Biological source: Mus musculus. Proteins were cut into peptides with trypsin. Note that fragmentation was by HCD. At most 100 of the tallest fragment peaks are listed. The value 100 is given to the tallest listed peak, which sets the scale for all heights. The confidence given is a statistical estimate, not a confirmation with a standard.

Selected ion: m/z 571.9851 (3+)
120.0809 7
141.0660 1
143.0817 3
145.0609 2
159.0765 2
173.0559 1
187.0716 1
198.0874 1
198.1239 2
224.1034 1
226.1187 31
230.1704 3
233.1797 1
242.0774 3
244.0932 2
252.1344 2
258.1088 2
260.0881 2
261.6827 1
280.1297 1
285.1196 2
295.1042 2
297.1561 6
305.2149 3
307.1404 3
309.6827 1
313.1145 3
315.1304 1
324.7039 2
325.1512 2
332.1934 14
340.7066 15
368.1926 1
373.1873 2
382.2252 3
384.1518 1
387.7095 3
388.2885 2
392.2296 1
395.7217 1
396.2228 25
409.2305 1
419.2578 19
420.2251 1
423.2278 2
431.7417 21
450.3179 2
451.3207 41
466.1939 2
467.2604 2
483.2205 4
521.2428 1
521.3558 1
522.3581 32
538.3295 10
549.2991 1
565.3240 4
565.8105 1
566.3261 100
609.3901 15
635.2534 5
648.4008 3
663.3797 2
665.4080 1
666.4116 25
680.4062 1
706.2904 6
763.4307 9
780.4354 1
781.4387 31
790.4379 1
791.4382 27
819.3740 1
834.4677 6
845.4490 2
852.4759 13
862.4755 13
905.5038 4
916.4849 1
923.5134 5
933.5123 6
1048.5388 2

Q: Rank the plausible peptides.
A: {"[TMTpro]-NFPQAAN[Deamidated]GSAK[TMTpro]": "99%"}

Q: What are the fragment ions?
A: [(120.0809, "Imm-F"), (141.0660, "int(SA-H2O)"), (143.0817, "int(AA)"), (145.0609, "int(GS)"), (159.0765, "int(SA)"), (173.0559, "int(N[Deamidated]G)"), (187.0716, "int(AN[Deamidated])"), (198.1239, "int(PQ-CO)"), (226.1187, "int(PQ)"), (242.0774, "int(N[Deamidated]GS-H2O)"), (244.0932, "int(AN[Deamidated]G)"), (258.1088, "int(AAN[Deamidated])"), (260.0881, "int(N[Deamidated]GS)"), (261.6827, "y2++"), (297.1561, "int(PQA)"), (305.2149, "whole tag"), (315.1304, "int(AAN[Deamidated]G)"), (324.7039, "y4-H2O++"), (368.1926, "int(PQAA)"), (373.1873, "int(FPQ)"), (419.2578, "b1"), (451.3207, "y1"), (483.2205, "int(PQAAN[Deamidated])"), (522.3581, "y2"), (538.3295, "a2"), (549.2991, "b2-NH3"), (565.8105, "y9-H2O++"), (566.3261, "b2"), (609.3901, "y3"), (648.4008, "y4-H2O"), (663.3797, "b3"), (666.4116, "y4"), (763.4307, "y5-H2O"), (781.4387, "y5"), (791.4382, "b4"), (834.4677, "y6-H2O"), (845.4490, "b5-NH3"), (852.4759, "y6"), (862.4755, "b5"), (905.5038, "y7-H2O"), (916.4849, "b6-NH3"), (923.5134, "y7"), (933.5123, "b6"), (1048.5388, "b7")]

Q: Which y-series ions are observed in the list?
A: y1, y2, y3, y4, y5, y6 and y7.

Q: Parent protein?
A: Acyl-protein thioesterase 2 (Lypla2, Q9WTL7), residues 154 to 164.